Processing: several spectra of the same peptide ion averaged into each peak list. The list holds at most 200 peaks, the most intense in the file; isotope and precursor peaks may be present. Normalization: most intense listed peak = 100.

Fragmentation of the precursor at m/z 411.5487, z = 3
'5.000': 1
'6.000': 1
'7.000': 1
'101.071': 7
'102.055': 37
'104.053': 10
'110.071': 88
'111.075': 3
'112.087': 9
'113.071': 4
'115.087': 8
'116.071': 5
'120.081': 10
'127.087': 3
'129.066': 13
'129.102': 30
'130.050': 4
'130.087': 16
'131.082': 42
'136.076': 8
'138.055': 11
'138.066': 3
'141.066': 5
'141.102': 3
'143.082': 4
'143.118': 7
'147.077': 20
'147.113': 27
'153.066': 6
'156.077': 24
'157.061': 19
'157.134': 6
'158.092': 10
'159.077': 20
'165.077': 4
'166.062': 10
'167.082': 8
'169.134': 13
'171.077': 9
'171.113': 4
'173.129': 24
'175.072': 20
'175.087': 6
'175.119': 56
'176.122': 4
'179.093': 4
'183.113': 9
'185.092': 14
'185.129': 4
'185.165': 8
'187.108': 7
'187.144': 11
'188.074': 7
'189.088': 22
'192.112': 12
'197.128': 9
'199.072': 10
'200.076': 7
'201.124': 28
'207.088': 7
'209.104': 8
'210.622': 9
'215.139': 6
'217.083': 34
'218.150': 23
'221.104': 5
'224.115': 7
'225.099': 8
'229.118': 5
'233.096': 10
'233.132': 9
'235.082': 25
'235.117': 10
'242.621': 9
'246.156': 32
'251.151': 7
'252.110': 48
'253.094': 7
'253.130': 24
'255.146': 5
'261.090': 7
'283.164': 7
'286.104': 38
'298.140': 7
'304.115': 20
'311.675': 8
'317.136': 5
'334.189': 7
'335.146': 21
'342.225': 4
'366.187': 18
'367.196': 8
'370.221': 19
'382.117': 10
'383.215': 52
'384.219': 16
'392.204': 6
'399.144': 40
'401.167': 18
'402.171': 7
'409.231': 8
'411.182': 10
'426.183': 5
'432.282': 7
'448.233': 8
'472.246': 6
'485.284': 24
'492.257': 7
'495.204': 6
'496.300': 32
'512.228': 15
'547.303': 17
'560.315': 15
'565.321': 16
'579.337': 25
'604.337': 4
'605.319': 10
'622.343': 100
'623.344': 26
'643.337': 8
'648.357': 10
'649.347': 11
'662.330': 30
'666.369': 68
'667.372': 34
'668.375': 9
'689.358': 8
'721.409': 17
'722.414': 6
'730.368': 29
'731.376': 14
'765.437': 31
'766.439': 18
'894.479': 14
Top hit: NHM[+15.9949]LVGGVRPH - 99%
PTMs: oxidation on M3 | Formula: C52H85N19O14S | Bonds covered: 8 of 10 | From protein: Dihydroorotase (pyrC, P05020) | Residues: 209-219 | Order not shown by the fragments: N1-H2, G7-V8
Annotated peaks: imm(M) 104.053, imm(H) 110.071, imm(H) iso1 111.075, imm(R-NH3) 112.087, y(1)-H2O 138.066, y(1) 156.077, a(2) 224.115, b(2)-NH3 235.082, y(2)-H2O 235.117, b(2) 252.110, y(2) 253.130, y(5) 2+ 283.164, y(6) 2+ 311.675, b(3)-CH4SO 335.146, int. GGVR 370.221, b(3)-NH3 382.117, y(3)-NH3 392.204, b(3) 399.144, y(3) 409.231, b(4)-CH4SO 448.233, b(4)-NH3 495.204, b(4) 512.228, b(5)-CH4SO 547.303, y(5) 565.321, y(6)-NH3 605.319, y(6) 622.343, y(6) iso1 623.344, y(7) 721.409, y(7) iso1 722.414

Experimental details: Source species: Escherichia coli. Ion dissociation was performed by HCD.